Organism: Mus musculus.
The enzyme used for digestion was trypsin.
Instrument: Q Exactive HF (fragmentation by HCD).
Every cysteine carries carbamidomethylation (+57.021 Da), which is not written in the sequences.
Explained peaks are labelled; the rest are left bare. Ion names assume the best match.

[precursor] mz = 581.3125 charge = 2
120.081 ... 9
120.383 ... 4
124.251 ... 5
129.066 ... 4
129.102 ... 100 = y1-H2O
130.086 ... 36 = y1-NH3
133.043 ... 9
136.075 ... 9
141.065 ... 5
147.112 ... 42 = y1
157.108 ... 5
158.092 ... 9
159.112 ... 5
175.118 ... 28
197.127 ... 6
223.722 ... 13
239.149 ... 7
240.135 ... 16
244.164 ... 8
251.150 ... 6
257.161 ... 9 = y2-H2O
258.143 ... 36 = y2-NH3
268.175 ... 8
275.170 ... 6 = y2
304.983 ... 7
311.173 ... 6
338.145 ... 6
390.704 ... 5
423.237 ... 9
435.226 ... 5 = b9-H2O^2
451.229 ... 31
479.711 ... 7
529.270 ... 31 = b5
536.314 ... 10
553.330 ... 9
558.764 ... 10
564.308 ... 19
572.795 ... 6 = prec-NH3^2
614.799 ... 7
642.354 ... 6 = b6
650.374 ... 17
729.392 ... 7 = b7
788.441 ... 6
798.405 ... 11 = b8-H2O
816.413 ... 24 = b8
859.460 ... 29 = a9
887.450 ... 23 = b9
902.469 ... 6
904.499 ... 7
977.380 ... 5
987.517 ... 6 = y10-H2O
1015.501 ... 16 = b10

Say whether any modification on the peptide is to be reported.
No reportable modification.

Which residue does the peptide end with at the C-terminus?
K (lysine).

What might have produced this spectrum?
#1 RLGSDLSSAQK	secure, 99%

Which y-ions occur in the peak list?
y1 and y2.

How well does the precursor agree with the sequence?
The calculated m/z equals 581.3148; accordingly, the error equals -3.9 ppm.